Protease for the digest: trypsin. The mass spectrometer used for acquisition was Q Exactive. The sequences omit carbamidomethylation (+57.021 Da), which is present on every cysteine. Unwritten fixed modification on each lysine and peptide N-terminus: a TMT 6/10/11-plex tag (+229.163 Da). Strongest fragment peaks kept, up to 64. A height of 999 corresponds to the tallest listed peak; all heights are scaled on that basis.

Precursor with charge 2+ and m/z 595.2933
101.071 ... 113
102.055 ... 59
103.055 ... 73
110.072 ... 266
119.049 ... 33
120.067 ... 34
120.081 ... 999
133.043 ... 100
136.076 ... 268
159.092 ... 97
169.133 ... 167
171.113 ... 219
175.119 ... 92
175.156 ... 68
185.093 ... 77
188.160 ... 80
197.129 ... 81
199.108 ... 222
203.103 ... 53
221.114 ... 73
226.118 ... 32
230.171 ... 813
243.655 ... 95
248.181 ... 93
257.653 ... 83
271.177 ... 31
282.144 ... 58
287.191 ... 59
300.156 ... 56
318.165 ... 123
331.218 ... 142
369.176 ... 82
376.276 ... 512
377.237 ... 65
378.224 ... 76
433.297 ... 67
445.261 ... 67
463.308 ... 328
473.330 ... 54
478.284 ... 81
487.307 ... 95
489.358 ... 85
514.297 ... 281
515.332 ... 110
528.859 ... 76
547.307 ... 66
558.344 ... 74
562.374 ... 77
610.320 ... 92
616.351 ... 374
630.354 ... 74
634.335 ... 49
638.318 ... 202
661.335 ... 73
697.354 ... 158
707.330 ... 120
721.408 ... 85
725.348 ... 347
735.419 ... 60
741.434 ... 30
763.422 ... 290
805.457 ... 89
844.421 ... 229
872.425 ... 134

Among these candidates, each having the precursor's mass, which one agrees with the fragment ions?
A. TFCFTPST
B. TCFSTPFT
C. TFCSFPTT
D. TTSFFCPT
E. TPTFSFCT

Select C (TFCSFPTT). The matched b and y ions number 4 for A, 4 for B, 8 for C, 2 for D and 3 for E.

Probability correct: 99%
Fragment assignments:
- 102.055: y1-H2O
- 120.067: y1
- 120.081: immonium F
- 133.043: immonium C(cam)
- 203.103: y2-H2O
- 221.114: y2
- 230.171: whole tag
- 300.156: y3-H2O
- 318.165: y3
- 331.218: b1
- 478.284: b2
- 610.320: a3
- 638.318: b3
- 697.354: a4
- 707.330: b4-H2O
- 725.348: b4
- 844.421: a5
- 872.425: b5